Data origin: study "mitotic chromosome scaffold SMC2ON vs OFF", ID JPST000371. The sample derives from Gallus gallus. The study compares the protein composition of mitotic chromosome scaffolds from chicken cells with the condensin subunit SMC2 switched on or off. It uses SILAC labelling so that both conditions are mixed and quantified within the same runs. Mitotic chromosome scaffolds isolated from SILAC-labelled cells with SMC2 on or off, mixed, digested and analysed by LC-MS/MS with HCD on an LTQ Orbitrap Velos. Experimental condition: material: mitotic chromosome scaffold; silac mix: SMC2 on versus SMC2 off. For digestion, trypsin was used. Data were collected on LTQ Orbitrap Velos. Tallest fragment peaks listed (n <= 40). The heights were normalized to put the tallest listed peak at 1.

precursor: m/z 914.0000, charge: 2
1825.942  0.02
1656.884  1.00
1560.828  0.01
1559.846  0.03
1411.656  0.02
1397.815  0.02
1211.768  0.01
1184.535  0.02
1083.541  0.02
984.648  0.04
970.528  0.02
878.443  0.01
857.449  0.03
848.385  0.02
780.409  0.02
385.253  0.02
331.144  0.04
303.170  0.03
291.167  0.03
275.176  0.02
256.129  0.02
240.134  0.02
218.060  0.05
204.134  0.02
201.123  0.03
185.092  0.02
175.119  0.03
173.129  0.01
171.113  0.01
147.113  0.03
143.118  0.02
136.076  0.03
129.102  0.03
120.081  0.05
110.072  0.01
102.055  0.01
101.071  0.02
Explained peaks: 102.06 imm(E); 120.08 imm(F); 129.10 y1-H2O; 143.12 a2; 147.11 y1; 171.11 b2; 173.13 LS-CO internal; 201.12 LS internal; 204.13 y2; 291.17 y3; 1559.85 y15; 1656.88 y16
Possible identities:
1. GLPPEGFDVLLDVALSGK	90%
PTMs: none | Formula: C84H135N19O26 | Monoisotopic mass: 1825.9826 Da | Cleavages seen: 5 of 17 | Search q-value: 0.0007 | Observed mass: 1825.985 Da | Stretches of unproven order: G1-L2, P4-L15